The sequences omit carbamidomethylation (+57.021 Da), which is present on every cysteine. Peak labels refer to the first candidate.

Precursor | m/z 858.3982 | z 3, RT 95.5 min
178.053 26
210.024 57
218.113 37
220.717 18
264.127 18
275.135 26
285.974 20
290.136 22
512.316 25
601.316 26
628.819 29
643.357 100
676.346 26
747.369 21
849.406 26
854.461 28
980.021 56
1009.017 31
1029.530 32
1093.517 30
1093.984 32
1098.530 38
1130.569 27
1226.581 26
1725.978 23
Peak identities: y2 +AQ at 218.113 | y3 +G at 275.135 | y6 +KCL at 676.346 | y7 +A at 747.369 | b4 at 512.316 | b5 +M at 643.357 | b7 +PN at 854.461 | b9 +ED at 1098.530 | b10 +Q at 1226.581
Top hit: LRLEMPNEDQNENNEAKCLGAQ [high]
Chemical formula: C103H169N33O40S2; Calculated monoisotopic mass: 2572.1646 Da; Mass error: +3.2 ppm; Explained intensity: 41%; Backbone bonds with an ion: 9 of 21; From protein: Pseudouridylate synthase RPUSD4, mitochondrial (RPUSD4, Q96CM3); Protein's organism: Homo sapiens; Precursor neutral mass: 2572.173 Da; Order not fixed by the main ion series: L1-E4, P6-N7, E8-D9, N11-E15, K17-L19, A21-Q22

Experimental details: The study covers Homo sapiens and Mus musculus. Proteins were proteolysed with trypsin. The instrument was Q Exactive.